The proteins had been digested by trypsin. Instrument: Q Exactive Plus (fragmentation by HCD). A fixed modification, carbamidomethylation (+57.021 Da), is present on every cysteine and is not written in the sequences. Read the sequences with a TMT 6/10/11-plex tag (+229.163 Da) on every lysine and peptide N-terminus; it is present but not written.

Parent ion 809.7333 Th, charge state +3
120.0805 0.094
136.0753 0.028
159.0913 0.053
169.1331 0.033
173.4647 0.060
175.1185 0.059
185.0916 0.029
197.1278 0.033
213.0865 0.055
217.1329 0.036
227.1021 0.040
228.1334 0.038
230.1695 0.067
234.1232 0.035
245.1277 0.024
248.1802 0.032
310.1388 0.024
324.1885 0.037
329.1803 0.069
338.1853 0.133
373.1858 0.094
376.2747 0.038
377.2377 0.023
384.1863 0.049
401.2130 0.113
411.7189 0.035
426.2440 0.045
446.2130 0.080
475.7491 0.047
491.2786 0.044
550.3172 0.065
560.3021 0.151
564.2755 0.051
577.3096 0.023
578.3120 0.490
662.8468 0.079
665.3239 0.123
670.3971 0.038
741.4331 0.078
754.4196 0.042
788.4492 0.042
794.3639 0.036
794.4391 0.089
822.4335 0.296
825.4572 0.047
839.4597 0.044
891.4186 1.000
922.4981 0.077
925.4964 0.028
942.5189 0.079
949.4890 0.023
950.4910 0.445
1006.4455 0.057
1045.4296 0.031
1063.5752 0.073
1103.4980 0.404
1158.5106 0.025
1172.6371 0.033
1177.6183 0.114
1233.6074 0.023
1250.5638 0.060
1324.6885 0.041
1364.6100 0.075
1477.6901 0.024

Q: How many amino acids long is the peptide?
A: 19 amino acid residues.

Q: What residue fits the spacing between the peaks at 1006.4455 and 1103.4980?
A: Delta = 97.0525; match: proline (P) (residue mass 97.0528).

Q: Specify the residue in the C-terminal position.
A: R, arginine.

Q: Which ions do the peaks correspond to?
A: 175.1185 (y1 +R) | 401.2130 (y3 +PE) | 564.2755 (y4 +Y) | 665.3239 (y5 +T) | 794.3639 (y6 +E) | 891.4186 (y7 +P) | 446.2130 (y7^2) | 1006.4455 (y8 +D) | 1103.4980 (y9 +P) | 1250.5638 (y10 +F) | 1364.6100 (y11 +N) | 1477.6901 (y12 +I) | 377.2377 (b1 +F) | 491.2786 (b3 +GG) | 578.3120 (b4 +S) | 822.4335 (b6 +PF) | 950.4910 (b7 +Q) | 1063.5752 (b8 +I) | 1177.6183 (b9 +N) | 1324.6885 (b10 +F) | 384.1863 (y3-17) | 560.3021 (b4-18) | 550.3172 (a4) | 794.4391 (a6) | 922.4981 (a7) | 185.0916 (int(SP)) | 213.0865 (int(PD)) | 217.1329 (int(PF-28)) | 227.1021 (int(PE)) | 228.1334 (int(IN)) | 245.1277 (int(PF)) | 310.1388 (int(PDP)) | 373.1858 (int(PFQ)) | 120.0805 (Imm-F) | 136.0753 (Imm-Y) | 230.1695 (whole tag)

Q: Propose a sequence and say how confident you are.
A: FGGSPFQINFPDPETYPER (0.99)

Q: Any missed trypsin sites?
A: No site was missed.

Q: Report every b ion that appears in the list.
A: b1, b3, b4, b6, b7, b8, b9 and b10.

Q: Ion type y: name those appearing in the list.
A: y1, y3, y4, y5, y6, y7, y8, y9, y10, y11 and y12.